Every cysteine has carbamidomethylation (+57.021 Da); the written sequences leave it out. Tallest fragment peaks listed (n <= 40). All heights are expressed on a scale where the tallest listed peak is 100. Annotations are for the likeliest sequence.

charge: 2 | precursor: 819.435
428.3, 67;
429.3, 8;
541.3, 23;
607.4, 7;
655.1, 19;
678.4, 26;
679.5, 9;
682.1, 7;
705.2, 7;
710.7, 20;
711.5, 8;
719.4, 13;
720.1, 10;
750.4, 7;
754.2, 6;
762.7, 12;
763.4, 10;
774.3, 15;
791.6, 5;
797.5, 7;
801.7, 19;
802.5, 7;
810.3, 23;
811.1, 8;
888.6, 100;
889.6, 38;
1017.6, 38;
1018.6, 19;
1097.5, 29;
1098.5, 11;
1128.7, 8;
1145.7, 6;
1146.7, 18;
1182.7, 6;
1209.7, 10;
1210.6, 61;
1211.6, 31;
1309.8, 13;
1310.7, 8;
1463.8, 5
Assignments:
428.3,y4
541.3,y5 +L
678.4,y6 +H
791.6,y7 +I
888.6,y8 +P
1017.6,y9 +E
1146.7,y10 +Q[+0.9840]
1309.8,y11 +Y
719.4,y12 2+ +Q
750.4,b6
1097.5,b9 +PIH
1210.6,b10 +L
1463.8,b13 +PGV
1128.7,y10-H2O
1182.7,a10
810.3,parent-H2O 2+
429.3,y4 iso1
679.5,y6 iso1
889.6,y8 iso1
1018.6,y9 iso1
1098.5,b9 iso1
1211.6,b10 iso1
1310.7,y11 iso1
Peptide candidates:
  LSQYQ[+0.9840]EPIHLPGVR 90%
  LSQ[+0.9840]YQEPIHLPGVR 5%
Too few site-determining ions to place the modification firmly.
Modifications: deamidation on Q5
Molecular formula: C74H116N20O22
Intensity explained: 76%
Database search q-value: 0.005
Protein match: Propionyl-CoA carboxylase alpha chain, mitochondrial (Pcca, Q91ZA3)
Residues whose order the peaks leave open: L1-S2, P11-V13

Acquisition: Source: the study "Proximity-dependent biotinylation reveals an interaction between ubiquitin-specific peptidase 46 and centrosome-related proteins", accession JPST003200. Origin (species): Mus musculus. Experimental condition: strain: Neuro2a; material: cells; treatment: biotin; extract: streptavidin pull-down, SDS-PAGE gel slice, in-gel trypsin digest; method: nanoLC C18, LTQ-Orbitrap Velos Pro, data-dependent CID. Protease used: trypsin. Fragment tolerance: 0.5 m/z.